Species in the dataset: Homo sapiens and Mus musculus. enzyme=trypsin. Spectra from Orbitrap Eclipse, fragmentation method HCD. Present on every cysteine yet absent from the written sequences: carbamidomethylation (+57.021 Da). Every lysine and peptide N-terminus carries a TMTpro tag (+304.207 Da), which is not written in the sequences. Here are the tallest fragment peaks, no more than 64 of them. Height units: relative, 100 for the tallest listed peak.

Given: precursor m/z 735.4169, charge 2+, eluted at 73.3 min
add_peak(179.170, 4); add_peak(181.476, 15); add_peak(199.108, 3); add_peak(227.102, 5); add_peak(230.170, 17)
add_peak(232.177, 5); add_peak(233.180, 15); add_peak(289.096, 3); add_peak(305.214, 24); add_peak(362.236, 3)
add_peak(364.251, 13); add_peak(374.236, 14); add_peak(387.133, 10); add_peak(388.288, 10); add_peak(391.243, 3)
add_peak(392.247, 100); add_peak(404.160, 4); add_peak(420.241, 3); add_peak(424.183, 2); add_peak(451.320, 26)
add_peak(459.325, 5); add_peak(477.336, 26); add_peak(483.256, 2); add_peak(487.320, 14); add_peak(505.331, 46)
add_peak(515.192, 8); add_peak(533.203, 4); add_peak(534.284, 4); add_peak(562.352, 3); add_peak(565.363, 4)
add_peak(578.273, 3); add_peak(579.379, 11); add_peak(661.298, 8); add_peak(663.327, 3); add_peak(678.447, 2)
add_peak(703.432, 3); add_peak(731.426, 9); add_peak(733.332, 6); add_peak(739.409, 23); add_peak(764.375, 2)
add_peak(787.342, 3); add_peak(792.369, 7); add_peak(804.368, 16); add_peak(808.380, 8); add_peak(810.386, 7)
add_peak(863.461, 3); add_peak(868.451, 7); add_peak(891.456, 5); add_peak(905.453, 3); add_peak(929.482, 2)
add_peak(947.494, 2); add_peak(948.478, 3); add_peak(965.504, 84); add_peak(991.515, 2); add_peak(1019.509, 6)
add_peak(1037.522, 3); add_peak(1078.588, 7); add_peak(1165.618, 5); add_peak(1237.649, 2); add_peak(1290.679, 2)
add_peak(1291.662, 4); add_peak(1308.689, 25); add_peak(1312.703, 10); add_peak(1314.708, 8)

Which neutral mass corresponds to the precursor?
1468.819 Da, from (m/z − 1.00728) × 2.

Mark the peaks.
y1 (451.320); y2 (579.379); y3 (739.409); y4 (868.451); y5 (965.504); y5^2 (483.256); y6 (1078.588); b1 (392.247); b2 (505.331); b4 (731.426); b5 (891.456); b6 (1019.509); y2-NH3 (562.352); y5-H2O (947.494); y5-NH3 (948.478); b2-H2O (487.320); a1 (364.251); a2 (477.336); a4 (703.432); a5 (863.461); a6 (991.515); int(PE-CO) (199.108); int(PE) (227.102); int(CQ) (289.096); int(PEC) (387.133); int(PECQ) (515.192); intact tag (305.214)

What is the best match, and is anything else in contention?
1. SIPECQK - 99%

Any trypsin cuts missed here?
It has none.

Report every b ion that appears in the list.
b1, b2, b4, b5 and b6.